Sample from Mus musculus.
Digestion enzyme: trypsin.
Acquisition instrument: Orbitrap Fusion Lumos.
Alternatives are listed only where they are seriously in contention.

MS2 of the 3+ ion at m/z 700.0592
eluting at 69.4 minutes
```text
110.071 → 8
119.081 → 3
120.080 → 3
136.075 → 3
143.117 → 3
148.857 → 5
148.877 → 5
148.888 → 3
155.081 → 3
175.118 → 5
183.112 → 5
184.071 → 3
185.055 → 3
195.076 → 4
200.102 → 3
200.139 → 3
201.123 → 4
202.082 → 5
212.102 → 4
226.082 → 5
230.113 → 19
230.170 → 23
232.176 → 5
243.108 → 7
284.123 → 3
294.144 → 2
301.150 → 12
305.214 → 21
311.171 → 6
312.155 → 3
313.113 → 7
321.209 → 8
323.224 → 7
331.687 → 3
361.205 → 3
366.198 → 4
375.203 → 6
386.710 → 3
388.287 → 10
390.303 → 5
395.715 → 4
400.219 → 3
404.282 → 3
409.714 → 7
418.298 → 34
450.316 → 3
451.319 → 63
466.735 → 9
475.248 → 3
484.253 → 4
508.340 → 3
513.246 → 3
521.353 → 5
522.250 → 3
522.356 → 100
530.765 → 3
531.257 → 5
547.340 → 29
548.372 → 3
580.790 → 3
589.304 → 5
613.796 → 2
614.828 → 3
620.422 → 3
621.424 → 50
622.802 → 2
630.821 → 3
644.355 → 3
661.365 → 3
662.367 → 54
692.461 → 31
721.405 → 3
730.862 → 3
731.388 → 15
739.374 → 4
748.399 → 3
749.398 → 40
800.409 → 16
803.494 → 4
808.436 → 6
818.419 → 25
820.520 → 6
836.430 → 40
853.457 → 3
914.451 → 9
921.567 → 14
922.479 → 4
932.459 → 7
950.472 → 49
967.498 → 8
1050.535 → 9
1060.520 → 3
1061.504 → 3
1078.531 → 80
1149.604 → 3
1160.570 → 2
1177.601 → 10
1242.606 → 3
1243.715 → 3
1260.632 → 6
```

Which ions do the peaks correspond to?
451.319,y1 +K[TMTpro]
522.356,y2 +A
621.424,y3 +V
692.461,y4 +A
820.520,y5 +Q
921.567,y6 +T
418.298,b1 +[TMTpro]-L
547.340,b2 +E
662.367,b3 +D
749.398,b4 +S
836.430,b5 +S
950.472,b6 +N
1078.531,b7 +Q
1177.601,b8 +V
803.494,y5-NH3
644.355,b3-H2O
731.388,b4-H2O
818.419,b5-H2O
932.459,b6-H2O
1060.520,b7-H2O
1061.504,b7-NH3
1160.570,b8-NH3
1260.632,b9-H2O
390.303,a1
721.405,a4
808.436,a5
922.479,a6
1050.535,a7
1149.604,a8
183.112,int VT-H2O
184.071,int SN-H2O
200.102,int QA
201.123,int VT
202.082,int SN
212.102,int TQ-H2O
230.113,int TQ
243.108,int NQ
301.150,int TQA
400.219,int VTQA
305.214,cleaved tag

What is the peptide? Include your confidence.
[TMTpro]-LEDSSNQVTQAVAK[TMTpro]
Match confidence: confident